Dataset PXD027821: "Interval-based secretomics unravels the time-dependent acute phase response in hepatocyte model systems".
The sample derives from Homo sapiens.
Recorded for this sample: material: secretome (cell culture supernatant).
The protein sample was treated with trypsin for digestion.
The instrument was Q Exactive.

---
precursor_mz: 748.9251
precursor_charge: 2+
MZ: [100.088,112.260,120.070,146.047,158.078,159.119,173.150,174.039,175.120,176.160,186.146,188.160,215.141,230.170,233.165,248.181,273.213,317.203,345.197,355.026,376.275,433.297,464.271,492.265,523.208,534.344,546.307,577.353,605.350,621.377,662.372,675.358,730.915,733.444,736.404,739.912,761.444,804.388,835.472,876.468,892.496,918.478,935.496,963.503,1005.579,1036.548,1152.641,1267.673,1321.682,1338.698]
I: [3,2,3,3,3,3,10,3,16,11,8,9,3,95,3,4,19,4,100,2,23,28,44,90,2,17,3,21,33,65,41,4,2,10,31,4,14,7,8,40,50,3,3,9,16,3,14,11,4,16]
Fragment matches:
ion	m/z
intact tag	230.170
a1	317.203
b1	345.197
y1	376.275
y2	433.297
a2	464.271
b2	492.265
y3	534.344
a3	577.353
b3	605.350
y4	621.377
b4	662.372
a5	733.444
y5	736.404
precursor-H2O(2+)	739.912
b5	761.444
y6	835.472
b6	876.468
y7	892.496
b7	963.503
y8	1005.579
y9	1152.641
Suggested sequence: (tmt)-DFIGVDSTGK(tmt)
Confidence: 0.99
Also possible: none
Modified residues: a TMT 6/10/11-plex tag on the N-terminus and a TMT 6/10/11-plex tag on K10
Formula: C61[13C]8H111N13[15N]2O21
Intensity explained: 82%
Cleavages seen: 9 of 9
Protein: Translation initiation factor eIF2B subunit gamma (EIF2B3, Q9NR50)
Location: 156-165
Measured neutral mass: 1495.836 Da